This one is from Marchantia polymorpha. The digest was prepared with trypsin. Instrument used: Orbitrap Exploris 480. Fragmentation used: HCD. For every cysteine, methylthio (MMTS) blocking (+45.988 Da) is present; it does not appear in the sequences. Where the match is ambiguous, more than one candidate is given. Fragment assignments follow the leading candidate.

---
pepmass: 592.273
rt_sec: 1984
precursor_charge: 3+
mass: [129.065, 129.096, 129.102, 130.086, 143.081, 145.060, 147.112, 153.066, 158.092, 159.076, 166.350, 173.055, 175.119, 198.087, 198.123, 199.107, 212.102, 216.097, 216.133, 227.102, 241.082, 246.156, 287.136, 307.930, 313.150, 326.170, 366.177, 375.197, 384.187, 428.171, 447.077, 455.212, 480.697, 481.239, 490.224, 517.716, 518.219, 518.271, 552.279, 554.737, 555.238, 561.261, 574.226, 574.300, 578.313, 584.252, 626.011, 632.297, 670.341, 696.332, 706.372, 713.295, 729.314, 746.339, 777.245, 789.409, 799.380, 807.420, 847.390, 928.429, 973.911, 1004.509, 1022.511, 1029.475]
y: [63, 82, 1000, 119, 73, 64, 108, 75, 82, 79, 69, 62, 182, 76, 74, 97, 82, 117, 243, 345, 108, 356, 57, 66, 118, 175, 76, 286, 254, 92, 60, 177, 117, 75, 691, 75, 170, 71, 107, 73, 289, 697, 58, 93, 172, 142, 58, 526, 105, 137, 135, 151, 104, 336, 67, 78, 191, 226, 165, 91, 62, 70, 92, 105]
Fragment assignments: [(175.12, "y1"), (246.16, "y2"), (375.20, "y3"), (490.22, "y4"), (561.26, "y5"), (632.30, "y6"), (746.34, "y7"), (847.39, "y8"), (216.13, "b2"), (670.34, "b6"), (799.38, "b7"), (928.43, "b8"), (1029.48, "b9"), (158.09, "y1-NH3"), (729.31, "y7-NH3"), (198.12, "b2-H2O"), (199.11, "b2-NH3"), (143.08, "int. AA"), (198.09, "int. TN-H2O"), (216.10, "int. TN"), (227.10, "int. PE"), (287.14, "int. TNA"), (326.17, "int. PEV"), (455.21, "int. PEVE"), (584.25, "int. PEVEE"), (713.30, "int. PEVEEE")]
Matches:
1. SKPEVEEETNAADEAR 98%
Mods: none | Explained intensity: 54% | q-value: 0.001 | Neutral mass: 1773.797 Da | Residues whose order the peaks leave open: S1-K2, P3-E6